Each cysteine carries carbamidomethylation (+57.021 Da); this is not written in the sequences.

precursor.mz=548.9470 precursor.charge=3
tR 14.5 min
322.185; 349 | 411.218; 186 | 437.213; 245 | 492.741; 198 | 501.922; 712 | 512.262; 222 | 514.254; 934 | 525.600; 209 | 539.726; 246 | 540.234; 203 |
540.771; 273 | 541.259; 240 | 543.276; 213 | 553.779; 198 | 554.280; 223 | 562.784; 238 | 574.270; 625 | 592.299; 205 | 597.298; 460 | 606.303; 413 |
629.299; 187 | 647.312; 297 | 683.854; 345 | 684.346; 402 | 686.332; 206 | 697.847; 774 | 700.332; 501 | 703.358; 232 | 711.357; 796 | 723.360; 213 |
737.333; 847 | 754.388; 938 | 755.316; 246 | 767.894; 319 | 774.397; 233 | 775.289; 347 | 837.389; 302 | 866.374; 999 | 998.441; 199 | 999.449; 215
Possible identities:
* HIIRGEDTTTSMGVK (very high, 99%)
Formula: C68H117N21O24S
Theoretical neutral mass: 1643.8301 Da
Precursor mass error: -6.6 ppm
Backbone bonds with an ion: 8 of 14
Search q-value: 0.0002
Observed mass: 1643.819 Da
Identified fragments: 411.218 (b_7++); 512.262 (b_9++); 543.276 (prec-NH3+++); 553.779 (b_10-H2O++); 554.280 (b_10-H2O++ M+1); 562.784 (b_10++); 597.298 (b_11-H2O++); 606.303 (b_11++); 697.847 (y_13++); 700.332 (b_13++); 723.360 (y_7); 754.388 (y_14++)
Another precursor seems to contribute: TEEYHDFR (2+), giving 322.185 (y_2); 437.213 (y_3); 574.270 (y_4); 737.333 (y_5); 775.289 (b_6); 866.374 (y_6)

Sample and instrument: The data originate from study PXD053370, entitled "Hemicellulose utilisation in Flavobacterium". The sample was taken from Flavobacterium sp. F52. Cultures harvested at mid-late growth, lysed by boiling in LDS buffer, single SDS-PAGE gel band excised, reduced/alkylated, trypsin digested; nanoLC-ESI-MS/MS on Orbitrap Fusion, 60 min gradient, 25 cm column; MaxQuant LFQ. The sample: material: whole cells; medium: minimal A medium with glucose. enzyme=trypsin. Mass spectrometer: Orbitrap Fusion.